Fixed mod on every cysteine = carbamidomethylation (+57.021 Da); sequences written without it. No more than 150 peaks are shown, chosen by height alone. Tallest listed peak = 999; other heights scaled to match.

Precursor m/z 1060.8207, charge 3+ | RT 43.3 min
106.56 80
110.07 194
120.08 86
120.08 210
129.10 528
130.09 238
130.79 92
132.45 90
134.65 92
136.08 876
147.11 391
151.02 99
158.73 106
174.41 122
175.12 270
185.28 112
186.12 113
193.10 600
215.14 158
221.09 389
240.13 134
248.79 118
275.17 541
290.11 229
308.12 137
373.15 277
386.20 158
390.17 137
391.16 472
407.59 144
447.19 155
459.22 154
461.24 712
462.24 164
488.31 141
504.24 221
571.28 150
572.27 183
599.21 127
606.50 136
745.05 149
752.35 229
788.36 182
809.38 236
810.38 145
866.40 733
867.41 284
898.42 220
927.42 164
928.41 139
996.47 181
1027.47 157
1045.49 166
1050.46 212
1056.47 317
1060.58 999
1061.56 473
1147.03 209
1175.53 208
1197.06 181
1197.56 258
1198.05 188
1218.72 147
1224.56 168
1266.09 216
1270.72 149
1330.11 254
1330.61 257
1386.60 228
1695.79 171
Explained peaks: y1 +K at 147.11, y3 +GA at 275.17, y5 +GE at 461.24, y7 +YQ at 752.35, y8 +G at 809.38, y9 +G at 866.40, y10 +W[+3.9949] at 1056.47, y13 +CGI at 1386.60, y22^2 at 1197.06, y24^2 +EH at 1330.11, b2 +GY at 221.09, b3 +S at 308.12, b7 at 788.36, b15 at 1695.79, y1-18 at 129.10, y1-17 at 130.09, y4-18 at 386.20, y6-18 at 571.28, y6-17 at 572.27, b3-18 at 290.11, b4-18 at 391.16, b5-18 at 504.24, b9-18 at 928.41, a2 at 193.10, internal TI at 215.14, internal PSFD at 447.19, immonium H at 110.07, immonium F at 120.08, immonium Y at 136.08, y5 13C at 462.24, y8 13C at 810.38, y9 13C at 867.41, y22^2 13C at 1197.56, y24^2 13C at 1330.61
ID: GYSTIEHTGFRPSFDVCGIW[+3.9949]GGYQGEGAK (confidence 0.40)

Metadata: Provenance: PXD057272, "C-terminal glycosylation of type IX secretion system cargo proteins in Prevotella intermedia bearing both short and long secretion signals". The sample is from Prevotella intermedia ATCC 25611 = DSM 20706. The sample: strain: ATCC 25611; medium: brain-heart infusion and tryptic soy broth with hemin, vitamin K and cysteine; time: 24 h growth. Protein digestion was performed with trypsin. The instrument was Orbitrap Fusion Lumos.